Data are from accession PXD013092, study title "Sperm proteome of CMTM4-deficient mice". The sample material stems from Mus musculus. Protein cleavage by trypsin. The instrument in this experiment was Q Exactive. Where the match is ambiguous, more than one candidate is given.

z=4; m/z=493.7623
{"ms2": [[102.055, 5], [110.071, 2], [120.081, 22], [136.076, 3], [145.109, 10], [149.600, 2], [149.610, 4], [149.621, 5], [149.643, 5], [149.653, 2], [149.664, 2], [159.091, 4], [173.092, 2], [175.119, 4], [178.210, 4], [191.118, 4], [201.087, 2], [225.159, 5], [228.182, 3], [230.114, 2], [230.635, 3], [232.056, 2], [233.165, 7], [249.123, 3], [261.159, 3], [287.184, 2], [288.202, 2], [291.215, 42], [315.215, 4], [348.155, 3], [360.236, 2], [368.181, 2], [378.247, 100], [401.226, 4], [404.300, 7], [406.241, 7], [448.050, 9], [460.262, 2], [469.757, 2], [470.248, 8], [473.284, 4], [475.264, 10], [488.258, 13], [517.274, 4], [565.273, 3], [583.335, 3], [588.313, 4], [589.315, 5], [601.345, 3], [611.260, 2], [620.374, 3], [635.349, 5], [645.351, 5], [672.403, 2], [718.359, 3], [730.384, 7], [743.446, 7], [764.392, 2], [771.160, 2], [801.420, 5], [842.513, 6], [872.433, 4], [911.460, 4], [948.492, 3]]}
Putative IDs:
* [iTRAQ4plex]-AANSLEAFIFETQDK[iTRAQ4plex] (99%)
Mods: an iTRAQ 4-plex tag on the N-terminus and an iTRAQ 4-plex tag on K15 | Chemical formula: C83[13C]6H138N20[15N]2O28 | Monoisotopic mass: 1971.0193 Da | Mass error: +0.4 ppm | Share of listed intensity explained: 37% | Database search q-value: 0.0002 | Precursor neutral mass: 1971.020 Da | Order taken from the database: A1-A2, T12-Q13
Matched peaks: [(291.215, "y1"), (406.241, "y2"), (635.349, "y4"), (764.392, "y5"), (911.460, "y6"), (287.184, "b2"), (401.226, "b3"), (488.258, "b4"), (601.345, "b5"), (730.384, "b6"), (801.420, "b7"), (948.492, "b8"), (517.274, "y3-NH3"), (470.248, "b4-H2O"), (583.335, "b5-H2O"), (460.262, "a4"), (348.155, "int. EAF"), (102.055, "imm E"), (120.081, "imm F"), (145.109, "whole tag")]